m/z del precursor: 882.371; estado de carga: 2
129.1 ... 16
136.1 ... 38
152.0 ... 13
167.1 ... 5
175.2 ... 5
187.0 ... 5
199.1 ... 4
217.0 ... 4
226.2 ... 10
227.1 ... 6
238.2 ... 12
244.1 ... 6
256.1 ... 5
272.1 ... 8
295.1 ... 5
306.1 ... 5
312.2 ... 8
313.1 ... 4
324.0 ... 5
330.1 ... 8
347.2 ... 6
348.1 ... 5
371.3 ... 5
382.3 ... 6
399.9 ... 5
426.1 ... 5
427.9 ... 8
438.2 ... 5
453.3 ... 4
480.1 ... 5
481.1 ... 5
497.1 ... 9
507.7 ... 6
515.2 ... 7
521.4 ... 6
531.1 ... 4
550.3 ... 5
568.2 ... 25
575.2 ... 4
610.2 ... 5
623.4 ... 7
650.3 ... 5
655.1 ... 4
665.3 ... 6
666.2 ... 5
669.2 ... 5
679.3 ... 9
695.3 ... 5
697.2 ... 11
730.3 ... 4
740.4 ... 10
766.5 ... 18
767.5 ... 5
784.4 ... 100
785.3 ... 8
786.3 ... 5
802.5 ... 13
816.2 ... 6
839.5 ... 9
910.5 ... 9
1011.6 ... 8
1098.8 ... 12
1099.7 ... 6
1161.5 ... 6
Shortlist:
#1 DASGS(ph)PASTASSGSSSSLK, probability 0.80
#2 DAS(ph)GSPASTASSGSSSSLK, probability 0.20
Observed mass: 1762.727 Da
Peak labels (best match): 347.2: y3 +SLK, 521.4: y5 +SS, 665.3: y7 +GS, 839.5: y9 +SS, 910.5: y10 +A, 1011.6: y11 +T, 1098.8: y12 +S, 187.0: b2 +DA, 129.1: y1-18, 697.2: y16-98^2, 740.4: y17-98^2, 256.1: b3-18, 480.1: b5-18, 497.1: b6-98, 568.2: b7-98, 1099.7: y12 isotope

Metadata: Species: Mus musculus. The instrument used was Orbitrap Fusion Lumos. MS2 resolution: low (0.5 m/z tolerance).